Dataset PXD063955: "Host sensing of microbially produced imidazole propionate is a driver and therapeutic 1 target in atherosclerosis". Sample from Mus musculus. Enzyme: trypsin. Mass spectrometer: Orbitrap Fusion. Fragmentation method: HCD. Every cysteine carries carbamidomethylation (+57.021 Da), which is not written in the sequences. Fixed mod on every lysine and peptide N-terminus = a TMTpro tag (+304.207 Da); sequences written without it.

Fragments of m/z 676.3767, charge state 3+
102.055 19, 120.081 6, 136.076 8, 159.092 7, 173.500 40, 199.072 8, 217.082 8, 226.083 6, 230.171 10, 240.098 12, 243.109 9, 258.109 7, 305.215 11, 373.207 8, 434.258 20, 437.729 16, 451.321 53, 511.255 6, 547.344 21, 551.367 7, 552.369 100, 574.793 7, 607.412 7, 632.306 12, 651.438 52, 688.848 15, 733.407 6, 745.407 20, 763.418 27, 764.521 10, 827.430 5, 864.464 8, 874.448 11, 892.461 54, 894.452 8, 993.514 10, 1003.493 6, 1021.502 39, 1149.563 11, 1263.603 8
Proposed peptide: EIESEEQNLVTK [0.99]
Precursor error: +0.2 ppm | Matched intensity: 75% | Backbone bonds with an ion: 10 of 11 | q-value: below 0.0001 | Organism: Mus musculus | Order not shown by the fragments: E3-S4
Ions assigned:
102.055 → imm E
199.072 → int(ES-H2O)
217.082 → int(ES)
240.098 → int(EQ-H2O)
243.109 → int(QN)
258.109 → int(EQ)
305.215 → whole tag
434.258 → b1
451.321 → y1
547.344 → b2
552.369 → y2
651.438 → y3
745.407 → b4-H2O
763.418 → b4
764.521 → y4
864.464 → a5
874.448 → b5-H2O
892.461 → b5
993.514 → a6
1003.493 → b6-H2O
1021.502 → b6
1149.563 → b7
1263.603 → b8